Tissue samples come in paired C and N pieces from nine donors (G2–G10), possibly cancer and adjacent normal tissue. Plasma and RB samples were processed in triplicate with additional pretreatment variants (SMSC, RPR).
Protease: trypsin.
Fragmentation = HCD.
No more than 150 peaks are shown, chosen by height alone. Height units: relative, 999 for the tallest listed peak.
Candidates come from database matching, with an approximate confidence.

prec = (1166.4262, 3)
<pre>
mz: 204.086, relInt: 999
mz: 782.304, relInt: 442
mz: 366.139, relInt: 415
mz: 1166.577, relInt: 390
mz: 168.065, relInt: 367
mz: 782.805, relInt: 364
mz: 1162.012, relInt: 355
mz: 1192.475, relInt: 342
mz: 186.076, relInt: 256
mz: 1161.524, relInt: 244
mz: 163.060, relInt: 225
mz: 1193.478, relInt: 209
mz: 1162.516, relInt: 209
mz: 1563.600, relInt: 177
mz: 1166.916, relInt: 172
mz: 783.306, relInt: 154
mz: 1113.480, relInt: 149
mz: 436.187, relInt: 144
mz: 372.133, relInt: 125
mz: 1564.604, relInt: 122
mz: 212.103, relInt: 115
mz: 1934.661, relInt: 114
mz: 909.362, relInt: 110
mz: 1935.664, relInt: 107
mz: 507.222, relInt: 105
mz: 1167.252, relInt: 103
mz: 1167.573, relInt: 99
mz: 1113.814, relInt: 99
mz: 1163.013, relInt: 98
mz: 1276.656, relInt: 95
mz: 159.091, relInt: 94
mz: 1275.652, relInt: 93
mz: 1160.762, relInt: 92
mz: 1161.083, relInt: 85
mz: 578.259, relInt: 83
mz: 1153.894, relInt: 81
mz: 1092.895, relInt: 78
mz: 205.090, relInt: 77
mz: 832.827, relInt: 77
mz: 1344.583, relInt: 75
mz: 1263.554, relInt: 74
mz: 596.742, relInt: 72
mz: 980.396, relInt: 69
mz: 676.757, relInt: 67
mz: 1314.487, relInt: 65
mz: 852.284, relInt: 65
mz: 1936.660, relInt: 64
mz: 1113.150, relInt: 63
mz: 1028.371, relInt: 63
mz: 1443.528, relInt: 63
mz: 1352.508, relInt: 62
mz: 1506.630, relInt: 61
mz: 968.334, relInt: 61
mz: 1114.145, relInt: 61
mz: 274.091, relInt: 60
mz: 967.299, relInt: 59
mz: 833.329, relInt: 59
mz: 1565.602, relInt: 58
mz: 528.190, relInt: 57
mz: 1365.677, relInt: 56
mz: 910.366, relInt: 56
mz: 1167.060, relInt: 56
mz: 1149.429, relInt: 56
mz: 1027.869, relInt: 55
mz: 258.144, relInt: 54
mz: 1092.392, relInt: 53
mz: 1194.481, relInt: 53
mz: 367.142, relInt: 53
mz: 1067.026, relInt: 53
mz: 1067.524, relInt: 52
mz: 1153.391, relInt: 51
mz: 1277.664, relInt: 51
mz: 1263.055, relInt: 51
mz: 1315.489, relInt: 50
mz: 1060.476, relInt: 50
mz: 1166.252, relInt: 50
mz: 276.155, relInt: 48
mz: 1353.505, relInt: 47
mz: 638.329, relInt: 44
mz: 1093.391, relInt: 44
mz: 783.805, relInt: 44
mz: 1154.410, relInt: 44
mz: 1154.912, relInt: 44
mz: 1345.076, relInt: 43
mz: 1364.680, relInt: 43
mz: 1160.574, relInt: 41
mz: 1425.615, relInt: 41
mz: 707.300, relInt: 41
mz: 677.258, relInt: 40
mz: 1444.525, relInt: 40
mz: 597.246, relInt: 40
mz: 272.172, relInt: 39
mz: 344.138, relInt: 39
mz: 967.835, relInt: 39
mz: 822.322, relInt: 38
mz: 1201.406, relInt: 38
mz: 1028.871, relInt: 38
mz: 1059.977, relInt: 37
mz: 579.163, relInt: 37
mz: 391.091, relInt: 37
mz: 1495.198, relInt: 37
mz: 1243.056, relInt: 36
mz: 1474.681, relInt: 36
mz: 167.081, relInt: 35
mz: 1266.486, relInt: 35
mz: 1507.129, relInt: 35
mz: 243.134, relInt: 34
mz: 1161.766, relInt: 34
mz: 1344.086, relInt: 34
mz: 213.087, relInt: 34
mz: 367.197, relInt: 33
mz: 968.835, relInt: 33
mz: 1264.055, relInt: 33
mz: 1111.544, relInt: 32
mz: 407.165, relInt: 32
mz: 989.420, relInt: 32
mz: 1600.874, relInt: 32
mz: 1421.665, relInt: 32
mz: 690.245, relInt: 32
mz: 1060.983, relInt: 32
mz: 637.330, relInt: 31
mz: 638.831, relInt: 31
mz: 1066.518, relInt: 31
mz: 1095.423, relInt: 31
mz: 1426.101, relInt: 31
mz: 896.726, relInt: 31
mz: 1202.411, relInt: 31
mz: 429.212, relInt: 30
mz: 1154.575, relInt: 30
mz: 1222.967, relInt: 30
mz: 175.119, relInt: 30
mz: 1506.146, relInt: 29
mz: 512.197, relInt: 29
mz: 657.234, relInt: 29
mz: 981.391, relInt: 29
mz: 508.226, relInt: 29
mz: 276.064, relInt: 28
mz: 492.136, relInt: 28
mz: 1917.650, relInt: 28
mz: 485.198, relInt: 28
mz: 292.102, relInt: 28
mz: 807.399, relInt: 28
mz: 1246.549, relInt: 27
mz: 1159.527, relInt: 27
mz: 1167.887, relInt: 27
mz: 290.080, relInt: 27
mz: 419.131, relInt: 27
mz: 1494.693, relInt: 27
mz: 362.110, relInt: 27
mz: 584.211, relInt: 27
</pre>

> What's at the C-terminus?
Lysine (K).

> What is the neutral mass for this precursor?
3496.257 Da, the result of (m/z minus 1.00728) times 3.

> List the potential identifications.
C[Carbamidomethyl]SNGC[Carbamidomethyl]C[Carbamidomethyl]IDSFLEC[Carbamidomethyl]DDTPNC[Carbamidomethyl]PDASDEAAC[Carbamidomethyl]EK
Est. probability: 99%

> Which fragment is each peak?
y2-18: 258.144
y2: 276.155
b3: 362.110
internal PNC[Carbamidomethyl]: 372.133
internal C[Carbamidomethyl]DD: 391.091
b4: 419.131
y3: 436.187
internal C[Carbamidomethyl]DDT: 492.136
y4: 507.222
y4 13C: 508.226
y5: 578.259
b5: 579.163
internal PNC[Carbamidomethyl]PD: 584.211
y11^2: 596.742
y11^2 13C: 597.246
y12^2: 676.757
y12^2 13C: 677.258
y6: 707.300
y14^2: 782.304
y14^2 13C: 782.805
y14^2 13C2: 783.306
y14^2 13C3: 783.805
y7: 822.322
y15^2: 832.827
y15^2 13C: 833.329
b7: 852.284
y8: 909.362
y8 13C: 910.366
b8: 967.299
y9: 980.396
y9 13C: 981.391
y18^2: 1027.869
y18^2 13C: 1028.371
y18^2 13C2: 1028.871
y19^2: 1092.392
y19^2 13C: 1092.895
y19^2 13C2: 1093.391
y10: 1095.423
y11: 1192.475
y11 13C: 1193.478
y11 13C2: 1194.481
b10: 1201.406
b10 13C: 1202.411
b11: 1314.487
b11 13C: 1315.489
y12: 1352.508
y12 13C: 1353.505
b12: 1443.528
b12 13C: 1444.525
y14: 1563.600
y14 13C: 1564.604
y14 13C2: 1565.602
b16-17: 1917.650
b16: 1934.661
b16 13C: 1935.664
b16 13C2: 1936.660
Further peaks fit a co-eluting peptide: DVHTALSTPGSGQLPGTNDLASTPGSGSSSISAGLQK (3+), giving b6 637.330, b11 1066.518, y14 1275.652, b14 1364.680